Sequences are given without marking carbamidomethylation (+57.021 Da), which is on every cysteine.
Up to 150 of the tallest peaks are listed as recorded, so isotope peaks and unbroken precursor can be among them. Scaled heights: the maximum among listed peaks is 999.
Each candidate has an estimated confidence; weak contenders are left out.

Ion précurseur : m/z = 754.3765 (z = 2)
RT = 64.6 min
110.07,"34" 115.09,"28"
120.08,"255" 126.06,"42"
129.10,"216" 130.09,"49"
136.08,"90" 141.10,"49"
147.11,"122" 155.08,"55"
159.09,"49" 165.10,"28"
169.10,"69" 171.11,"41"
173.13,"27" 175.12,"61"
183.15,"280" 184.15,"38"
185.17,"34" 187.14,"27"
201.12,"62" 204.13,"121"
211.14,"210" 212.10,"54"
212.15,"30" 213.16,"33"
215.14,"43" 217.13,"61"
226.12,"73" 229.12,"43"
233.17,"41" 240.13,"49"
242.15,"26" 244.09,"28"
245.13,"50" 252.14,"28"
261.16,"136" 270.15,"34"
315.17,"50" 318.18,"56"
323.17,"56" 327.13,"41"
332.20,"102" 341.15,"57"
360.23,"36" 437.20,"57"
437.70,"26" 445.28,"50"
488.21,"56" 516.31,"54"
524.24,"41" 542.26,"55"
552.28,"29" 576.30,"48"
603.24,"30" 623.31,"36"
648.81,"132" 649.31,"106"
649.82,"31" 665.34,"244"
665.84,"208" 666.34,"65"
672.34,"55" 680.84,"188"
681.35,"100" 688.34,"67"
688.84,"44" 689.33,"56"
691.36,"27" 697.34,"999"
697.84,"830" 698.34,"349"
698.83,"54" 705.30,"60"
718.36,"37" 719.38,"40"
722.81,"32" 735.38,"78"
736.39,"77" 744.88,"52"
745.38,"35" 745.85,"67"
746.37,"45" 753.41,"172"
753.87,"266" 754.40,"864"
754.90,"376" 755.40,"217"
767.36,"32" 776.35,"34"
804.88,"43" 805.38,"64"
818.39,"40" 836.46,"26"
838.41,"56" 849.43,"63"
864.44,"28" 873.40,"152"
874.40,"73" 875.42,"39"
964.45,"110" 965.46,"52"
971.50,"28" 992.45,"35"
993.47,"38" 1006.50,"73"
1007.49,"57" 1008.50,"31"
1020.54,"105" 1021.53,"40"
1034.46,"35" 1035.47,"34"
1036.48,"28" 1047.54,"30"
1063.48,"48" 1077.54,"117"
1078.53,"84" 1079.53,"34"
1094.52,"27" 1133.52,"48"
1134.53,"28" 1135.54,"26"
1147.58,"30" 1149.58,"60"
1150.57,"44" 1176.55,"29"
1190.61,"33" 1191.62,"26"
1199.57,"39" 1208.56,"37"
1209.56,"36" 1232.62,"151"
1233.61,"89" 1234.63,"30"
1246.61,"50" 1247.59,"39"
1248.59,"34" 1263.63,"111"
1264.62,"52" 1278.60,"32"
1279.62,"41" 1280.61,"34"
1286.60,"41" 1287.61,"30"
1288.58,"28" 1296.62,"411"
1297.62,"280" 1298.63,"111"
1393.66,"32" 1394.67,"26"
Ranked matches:
  FPNEFDELAIQGK - very strong
Molecular formula: C69H102N16O22 | Monoisotopic mass: 1506.7355 Da | Mass error: +2.0 ppm | Bonds covered: 9 of 12
Fragment assignments:
120.08 F immonium
129.10 y1-H2O
130.09 y1-NH3
147.11 y1
204.13 y2
217.13 a2
245.13 b2
315.17 y3-NH3
332.20 y3
341.15 PNE internal
445.28 y4
488.21 b4
516.31 y5
603.24 PNEFD internal
623.31 y11-H2O^2
672.34 y12-NH3^2
680.84 y12^2
681.35 y12^2 isotope
745.38 p-H2O^2
745.85 p-NH3^2
992.45 b8
1020.54 y9
1035.47 a9
1036.48 a9 isotope
1063.48 b9
1149.58 y10
1176.55 b10
1246.61 y11-NH3
1263.63 y11
1286.60 b11-H2O
1287.61 b11-H2O isotope

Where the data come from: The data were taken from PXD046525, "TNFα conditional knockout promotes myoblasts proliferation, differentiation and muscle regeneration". Material from Mus musculus was analysed. Conditions of this sample: material: primary myoblasts; genotype: floxed control (Tnf flox); time: 2 days differentiation; extract: nuclear protein fraction. Proteins were subjected to digestion with trypsin. Recorded with HCD fragmentation (instrument: Orbitrap Exploris 480).